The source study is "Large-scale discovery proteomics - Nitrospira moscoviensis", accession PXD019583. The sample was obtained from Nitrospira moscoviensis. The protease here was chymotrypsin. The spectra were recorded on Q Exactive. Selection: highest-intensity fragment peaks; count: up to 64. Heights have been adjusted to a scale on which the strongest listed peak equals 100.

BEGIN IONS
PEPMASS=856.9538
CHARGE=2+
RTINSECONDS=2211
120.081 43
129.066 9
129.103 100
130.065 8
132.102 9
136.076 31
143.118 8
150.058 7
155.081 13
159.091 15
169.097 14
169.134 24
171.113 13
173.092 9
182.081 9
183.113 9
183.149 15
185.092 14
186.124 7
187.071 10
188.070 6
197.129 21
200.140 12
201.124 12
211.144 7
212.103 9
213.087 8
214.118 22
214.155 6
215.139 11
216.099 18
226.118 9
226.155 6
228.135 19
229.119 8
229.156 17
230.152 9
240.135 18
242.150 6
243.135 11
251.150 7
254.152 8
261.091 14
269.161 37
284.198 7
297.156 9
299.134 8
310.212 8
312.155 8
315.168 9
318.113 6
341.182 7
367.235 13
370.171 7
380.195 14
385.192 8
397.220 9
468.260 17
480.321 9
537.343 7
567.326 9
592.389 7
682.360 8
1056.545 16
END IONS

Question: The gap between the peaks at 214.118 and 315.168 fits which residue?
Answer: A difference of 101.050 is observed; it matches threonine (T), residue mass 101.048.

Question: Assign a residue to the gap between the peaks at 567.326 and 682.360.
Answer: Gap 115.034: aspartate (D), residue mass 115.027.

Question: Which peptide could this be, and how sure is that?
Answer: VNTTAGIGGFIDVAQHL, probability 0.99

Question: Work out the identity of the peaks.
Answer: [(120.081, "immonium F"), (269.161, "y2"), (214.118, "b2"), (228.135, "GIG internal"), (468.260, "y4"), (1056.545, "y10"), (380.195, "y3-NH3"), (397.220, "y3"), (132.102, "y1"), (567.326, "y5"), (297.156, "b3-H2O"), (315.168, "b3"), (682.360, "y6"), (186.124, "a2"), (251.150, "y2-H2O"), (242.150, "AGI internal")]

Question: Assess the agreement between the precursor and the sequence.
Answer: The calculated m/z comes out at 856.9519, for an error of +2.2 ppm.

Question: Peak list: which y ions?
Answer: y1, y2, y3, y4, y5, y6 and y10.